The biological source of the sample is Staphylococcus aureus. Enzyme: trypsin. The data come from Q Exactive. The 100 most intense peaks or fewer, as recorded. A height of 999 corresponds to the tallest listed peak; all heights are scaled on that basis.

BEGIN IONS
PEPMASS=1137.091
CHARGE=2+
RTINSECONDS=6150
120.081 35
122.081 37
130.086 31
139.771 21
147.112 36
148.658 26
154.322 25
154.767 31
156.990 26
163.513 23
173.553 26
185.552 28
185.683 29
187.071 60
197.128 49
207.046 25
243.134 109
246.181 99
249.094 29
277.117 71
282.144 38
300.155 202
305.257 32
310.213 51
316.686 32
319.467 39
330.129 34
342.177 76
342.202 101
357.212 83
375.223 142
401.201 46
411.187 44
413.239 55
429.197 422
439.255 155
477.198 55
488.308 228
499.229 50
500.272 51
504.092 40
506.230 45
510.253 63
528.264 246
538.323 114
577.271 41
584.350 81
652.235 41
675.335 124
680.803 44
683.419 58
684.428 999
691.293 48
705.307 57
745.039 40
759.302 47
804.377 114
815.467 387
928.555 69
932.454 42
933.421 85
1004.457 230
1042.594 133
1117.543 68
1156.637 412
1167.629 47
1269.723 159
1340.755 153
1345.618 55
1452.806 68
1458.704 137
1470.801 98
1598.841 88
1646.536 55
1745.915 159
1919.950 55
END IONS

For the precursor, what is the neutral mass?
The neutral mass is 2272.167 Da, from (m/z − 1.00728) × 2.

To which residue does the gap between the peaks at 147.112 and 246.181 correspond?
Gap of 99.069 observed, consistent with residue mass 99.068 for valine (V).

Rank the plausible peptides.
* DALEVFEEAINNIMPVLEVK [0.99]

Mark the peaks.
* 684.43 = y6
* 429.20 = b4
* 1156.64 = y10
* 815.47 = y7
* 528.26 = b5
* 1004.46 = b9
* 488.31 = y4
* 300.16 = b3
* 1269.72 = y11
* 1745.92 = y15
* 439.26 = internal PVLE
* 1340.76 = y12
* 375.22 = y3
* 1458.70 = b13
* 1042.59 = y9
* 675.34 = b6
* 538.32 = internal PVLEV
* 804.38 = b7
* 243.13 = internal LE
* 342.20 = internal LEV
* 246.18 = y2
* 1598.84 = y14
* 933.42 = b8
* 357.21 = y3-H2O
* 342.18 = internal INN
* 277.12 = internal FE
* 928.56 = y8
* 1117.54 = b10
* 510.25 = b5-H2O
* 187.07 = b2
* 477.20 = internal FEEA
* 1345.62 = b12
* 413.24 = internal ALEV
* 310.21 = internal PVL
* 500.27 = a5
* 197.13 = internal PV
* 401.20 = a4
* 411.19 = b4-H2O
* 282.14 = b3-H2O
* 147.11 = y1
* 120.08 = imm. F
* 330.13 = internal EEA
* 130.09 = y1-NH3

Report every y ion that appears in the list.
y1, y2, y3, y4, y6, y7, y8, y9, y10, y11, y12, y14 and y15.

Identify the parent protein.
Small ribosomal subunit protein uS7 (rpsG, P66615), residues 57 to 76.

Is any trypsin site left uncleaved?
The peptide contains none.

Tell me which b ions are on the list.
b2, b3, b4, b5, b6, b7, b8, b9, b10, b12 and b13.